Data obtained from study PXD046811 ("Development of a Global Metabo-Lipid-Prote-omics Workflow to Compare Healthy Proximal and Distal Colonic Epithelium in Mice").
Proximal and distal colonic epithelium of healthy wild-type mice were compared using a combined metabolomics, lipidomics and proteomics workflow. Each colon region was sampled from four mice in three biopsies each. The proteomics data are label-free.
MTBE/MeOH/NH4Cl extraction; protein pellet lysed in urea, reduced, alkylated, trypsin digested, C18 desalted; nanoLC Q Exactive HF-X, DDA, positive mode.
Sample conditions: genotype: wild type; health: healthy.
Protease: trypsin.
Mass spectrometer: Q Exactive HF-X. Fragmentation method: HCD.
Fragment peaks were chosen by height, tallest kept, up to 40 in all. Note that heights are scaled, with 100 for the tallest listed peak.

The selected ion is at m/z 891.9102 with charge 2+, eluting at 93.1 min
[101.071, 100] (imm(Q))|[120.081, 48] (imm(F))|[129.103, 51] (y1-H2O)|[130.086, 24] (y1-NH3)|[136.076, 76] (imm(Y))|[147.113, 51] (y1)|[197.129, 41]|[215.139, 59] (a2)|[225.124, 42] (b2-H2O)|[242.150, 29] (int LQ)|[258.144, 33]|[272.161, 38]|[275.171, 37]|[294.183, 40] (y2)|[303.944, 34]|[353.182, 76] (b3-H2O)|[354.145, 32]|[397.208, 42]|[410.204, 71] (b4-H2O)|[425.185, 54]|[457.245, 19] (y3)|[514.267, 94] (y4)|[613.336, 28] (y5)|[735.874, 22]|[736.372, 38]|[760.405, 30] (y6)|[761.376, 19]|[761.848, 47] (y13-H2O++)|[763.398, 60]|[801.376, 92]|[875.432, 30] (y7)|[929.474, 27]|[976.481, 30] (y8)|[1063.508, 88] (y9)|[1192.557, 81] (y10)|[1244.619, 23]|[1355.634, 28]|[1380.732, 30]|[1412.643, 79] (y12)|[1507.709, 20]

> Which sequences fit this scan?
ELQGYESTDFVGYFK - 90%

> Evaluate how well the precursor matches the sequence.
The m/z calculates to 891.9147, so the error is -5.0 ppm.

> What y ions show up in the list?
y1, y2, y3, y4, y5, y6, y7, y8, y9, y10 and y12.

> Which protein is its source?
Scinderin (Scin, Q60604), residues 98 to 112.

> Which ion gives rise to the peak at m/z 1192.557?
The peak at m/z 1192.557 belongs to y10, i.e. the last 10 residues (ESTDFVGYFK), charge 1+.